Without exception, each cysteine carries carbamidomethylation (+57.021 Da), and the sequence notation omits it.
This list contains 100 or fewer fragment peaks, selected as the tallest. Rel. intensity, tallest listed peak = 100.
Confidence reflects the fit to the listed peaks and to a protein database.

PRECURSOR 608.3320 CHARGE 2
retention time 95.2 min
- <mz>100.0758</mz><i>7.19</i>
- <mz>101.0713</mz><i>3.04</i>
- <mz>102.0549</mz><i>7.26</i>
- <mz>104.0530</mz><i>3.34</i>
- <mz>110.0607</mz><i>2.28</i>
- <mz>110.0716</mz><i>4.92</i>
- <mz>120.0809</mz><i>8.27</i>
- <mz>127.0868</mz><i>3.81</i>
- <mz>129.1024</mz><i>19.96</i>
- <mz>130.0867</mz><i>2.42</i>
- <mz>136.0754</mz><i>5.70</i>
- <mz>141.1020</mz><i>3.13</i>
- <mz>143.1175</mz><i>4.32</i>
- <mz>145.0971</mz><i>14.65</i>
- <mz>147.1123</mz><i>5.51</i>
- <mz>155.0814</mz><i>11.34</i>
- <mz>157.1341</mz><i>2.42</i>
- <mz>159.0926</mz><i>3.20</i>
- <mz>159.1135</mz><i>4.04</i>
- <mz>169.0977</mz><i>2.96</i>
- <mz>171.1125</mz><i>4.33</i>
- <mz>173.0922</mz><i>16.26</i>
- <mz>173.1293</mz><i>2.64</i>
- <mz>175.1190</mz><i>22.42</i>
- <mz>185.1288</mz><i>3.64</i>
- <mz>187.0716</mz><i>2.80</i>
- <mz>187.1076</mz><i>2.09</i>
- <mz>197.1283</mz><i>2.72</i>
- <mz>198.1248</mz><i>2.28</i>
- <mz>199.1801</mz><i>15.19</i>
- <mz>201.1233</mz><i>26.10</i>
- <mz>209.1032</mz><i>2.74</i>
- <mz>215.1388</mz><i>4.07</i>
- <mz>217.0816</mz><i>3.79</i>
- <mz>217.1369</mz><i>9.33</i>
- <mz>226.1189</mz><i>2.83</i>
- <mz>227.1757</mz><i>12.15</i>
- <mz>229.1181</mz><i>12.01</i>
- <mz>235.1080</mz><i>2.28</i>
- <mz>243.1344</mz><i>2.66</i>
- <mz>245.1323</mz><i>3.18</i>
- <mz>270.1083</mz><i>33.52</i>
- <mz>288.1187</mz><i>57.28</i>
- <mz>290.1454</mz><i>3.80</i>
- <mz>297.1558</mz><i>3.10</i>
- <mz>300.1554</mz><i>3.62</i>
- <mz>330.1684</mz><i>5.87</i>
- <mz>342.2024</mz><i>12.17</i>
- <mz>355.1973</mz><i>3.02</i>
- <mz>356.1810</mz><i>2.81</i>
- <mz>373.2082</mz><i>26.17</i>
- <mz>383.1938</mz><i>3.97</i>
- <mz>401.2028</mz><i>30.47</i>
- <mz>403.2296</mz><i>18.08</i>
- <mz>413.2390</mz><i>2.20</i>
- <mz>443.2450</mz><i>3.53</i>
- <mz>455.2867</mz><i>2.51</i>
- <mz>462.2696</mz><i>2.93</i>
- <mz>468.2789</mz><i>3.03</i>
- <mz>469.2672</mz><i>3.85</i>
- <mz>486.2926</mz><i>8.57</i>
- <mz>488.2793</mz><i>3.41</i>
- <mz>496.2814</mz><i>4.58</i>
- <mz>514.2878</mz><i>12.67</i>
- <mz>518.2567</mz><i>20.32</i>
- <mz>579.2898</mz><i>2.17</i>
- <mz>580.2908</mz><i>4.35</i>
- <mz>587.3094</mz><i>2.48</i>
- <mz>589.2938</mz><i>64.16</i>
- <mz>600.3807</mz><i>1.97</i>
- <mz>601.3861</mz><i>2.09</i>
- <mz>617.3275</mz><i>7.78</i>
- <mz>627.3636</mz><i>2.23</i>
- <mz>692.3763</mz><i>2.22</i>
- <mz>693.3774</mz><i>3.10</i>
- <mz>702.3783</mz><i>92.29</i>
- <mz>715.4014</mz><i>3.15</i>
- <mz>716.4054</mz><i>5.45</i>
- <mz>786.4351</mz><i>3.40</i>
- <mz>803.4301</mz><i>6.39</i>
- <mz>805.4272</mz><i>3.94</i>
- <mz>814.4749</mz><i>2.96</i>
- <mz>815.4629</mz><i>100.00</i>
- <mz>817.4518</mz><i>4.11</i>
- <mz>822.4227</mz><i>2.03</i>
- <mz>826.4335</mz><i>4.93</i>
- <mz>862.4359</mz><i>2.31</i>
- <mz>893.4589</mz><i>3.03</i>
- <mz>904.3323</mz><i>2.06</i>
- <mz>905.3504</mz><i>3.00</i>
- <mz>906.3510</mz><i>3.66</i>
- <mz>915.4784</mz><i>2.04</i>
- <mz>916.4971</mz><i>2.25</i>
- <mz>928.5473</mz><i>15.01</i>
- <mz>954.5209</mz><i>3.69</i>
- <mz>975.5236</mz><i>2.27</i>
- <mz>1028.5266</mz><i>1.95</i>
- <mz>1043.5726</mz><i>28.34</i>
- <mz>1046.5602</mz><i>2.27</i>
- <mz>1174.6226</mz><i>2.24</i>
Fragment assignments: a2 at 145.0971, b2-H2O at 155.0814, int LA-CO at 157.1341, b2 at 173.0922, y1 at 175.1190, int LA at 185.1288, int AD at 187.0716, int IL-CO at 199.1801, int DI-CO at 201.1233, int TD at 217.0816, int IL at 227.1757, int DI at 229.1181, b3-H2O at 270.1083, b3 at 288.1187, y2 at 290.1454, int LAD at 300.1554, int TDI at 330.1684, int DIL at 342.2024, a4 at 373.2082, b4-H2O at 383.1938, b4 at 401.2028, y3 at 403.2296, int LLAD at 413.2390, int DILL at 455.2867, a5 at 486.2926, b5-H2O at 496.2814, b5 at 514.2878, y4 at 518.2567, y5 at 589.2938, y6 at 702.3783, y7 at 815.4629, y8 at 928.5473, y9 at 1043.5726
Sequence: ATDILLADIDR
How sure: very low
Other possibilities: ATDILIADIDR (very low); ATDLLLADIDR (very low); ATDILIADLDR (very low)
I/L variants: identical fragment masses.
Neutral mass: 1214.649 Da
Another precursor seems to contribute: HAEAGLLEAIVDSRPLK (3+, m/z 607.01): y1 at 147.1123, b2 at 209.1032, b6 at 579.2898, y5 at 600.3807, b7 at 692.3763, y7 at 814.4749

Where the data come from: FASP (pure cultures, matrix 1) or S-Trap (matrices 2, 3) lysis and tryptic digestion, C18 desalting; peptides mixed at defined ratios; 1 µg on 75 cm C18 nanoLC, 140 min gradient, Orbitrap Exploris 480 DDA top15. Protease: trypsin. Acquisition: HCD on Orbitrap Exploris 480.